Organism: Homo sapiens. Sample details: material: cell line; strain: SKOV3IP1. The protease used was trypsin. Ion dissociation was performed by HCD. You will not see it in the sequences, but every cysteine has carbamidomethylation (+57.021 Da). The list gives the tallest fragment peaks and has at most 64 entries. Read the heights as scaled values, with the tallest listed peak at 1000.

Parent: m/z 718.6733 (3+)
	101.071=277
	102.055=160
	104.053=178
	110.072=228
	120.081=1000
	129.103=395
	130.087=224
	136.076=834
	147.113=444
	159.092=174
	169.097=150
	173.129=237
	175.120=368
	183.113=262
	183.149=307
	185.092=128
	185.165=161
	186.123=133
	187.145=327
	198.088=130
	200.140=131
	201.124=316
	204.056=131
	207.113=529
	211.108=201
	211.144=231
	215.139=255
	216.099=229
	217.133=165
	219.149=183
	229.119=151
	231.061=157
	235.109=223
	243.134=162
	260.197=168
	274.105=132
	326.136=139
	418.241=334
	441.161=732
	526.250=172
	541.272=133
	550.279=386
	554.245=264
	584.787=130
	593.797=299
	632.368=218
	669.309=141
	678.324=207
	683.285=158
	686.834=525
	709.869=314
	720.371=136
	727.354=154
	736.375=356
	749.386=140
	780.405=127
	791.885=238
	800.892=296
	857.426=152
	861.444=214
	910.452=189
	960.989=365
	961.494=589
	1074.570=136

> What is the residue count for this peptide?
The peptide is 19 residues long.

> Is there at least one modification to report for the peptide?
Yes, the peptide has cyclisation to pyroglutamate on the N-terminus.

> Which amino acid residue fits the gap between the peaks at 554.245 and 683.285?
gap=129.040; residue=glutamate (E); residue mass=129.043

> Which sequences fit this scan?
(pyro)-QVDDLEVWSHTNDTIGSVR
Confidence: good

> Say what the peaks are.
441.161 b4, 686.834 y12++, 550.279 y10++, 175.120 y1, 736.375 y13++, 418.241 y4, 593.797 y11++, 800.892 y14++, 101.071 Q immonium, 554.245 b5, 183.113 a2, 791.885 y14-H2O++, 110.072 H immonium, 632.368 y6, 861.444 y8, 678.324 y12-NH3++, 211.108 b2, 159.092 W immonium, 526.250 a5, 102.055 E immonium, 683.285 b6, 727.354 y13-H2O++, 857.426 y15++, 326.136 b3, 541.272 y10-H2O++, 584.787 y11-H2O++

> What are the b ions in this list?
b2, b3, b4, b5 and b6.